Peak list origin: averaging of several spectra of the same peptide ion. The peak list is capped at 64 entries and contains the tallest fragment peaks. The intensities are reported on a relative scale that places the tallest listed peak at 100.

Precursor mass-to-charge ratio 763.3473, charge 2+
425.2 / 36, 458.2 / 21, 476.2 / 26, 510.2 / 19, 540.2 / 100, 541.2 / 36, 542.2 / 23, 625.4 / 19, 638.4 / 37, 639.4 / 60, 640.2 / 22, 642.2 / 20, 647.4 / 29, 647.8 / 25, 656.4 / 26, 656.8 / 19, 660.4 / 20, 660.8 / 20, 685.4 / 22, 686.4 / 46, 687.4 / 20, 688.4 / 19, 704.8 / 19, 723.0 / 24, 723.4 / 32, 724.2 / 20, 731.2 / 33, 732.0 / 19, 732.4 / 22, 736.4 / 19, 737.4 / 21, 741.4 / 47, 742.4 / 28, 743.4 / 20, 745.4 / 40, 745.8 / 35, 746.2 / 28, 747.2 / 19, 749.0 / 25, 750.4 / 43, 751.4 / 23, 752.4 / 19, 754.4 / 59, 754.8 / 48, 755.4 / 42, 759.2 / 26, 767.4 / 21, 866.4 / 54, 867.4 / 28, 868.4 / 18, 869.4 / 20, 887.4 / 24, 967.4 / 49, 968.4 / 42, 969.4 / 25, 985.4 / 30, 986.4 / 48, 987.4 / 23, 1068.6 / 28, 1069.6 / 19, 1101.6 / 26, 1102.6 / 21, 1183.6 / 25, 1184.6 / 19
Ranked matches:
  VDQDTTVQVDM(ox)MK | toss-up
  VDQDTTVQVDMM(ox)K | toss-up
Positional isomers that this scan does not fully resolve.
Ion assignments under the best match: 425.2 y3, 540.2 y4, 639.4 y5, 767.4 y6, 866.4 y7, 967.4 y8, 1068.6 y9, 1183.6 y10, 656.4 y11^2+, 458.2 b4, 660.4 b6, 887.4 b8, 986.4 b9, 1101.6 b10, 642.2 b6-H2O, 869.4 b8-H2O, 754.4 parent-H2O^2+, 541.2 y4 M+1, 867.4 y7 M+1, 987.4 b9 M+1, 1069.6 y9 M+1, 1102.6 b10 M+1, 1184.6 y10 M+1

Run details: This one is from Danio rerio. Precursors were fragmented using CID. Fragment masses are of low resolution, good to about 0.5 m/z.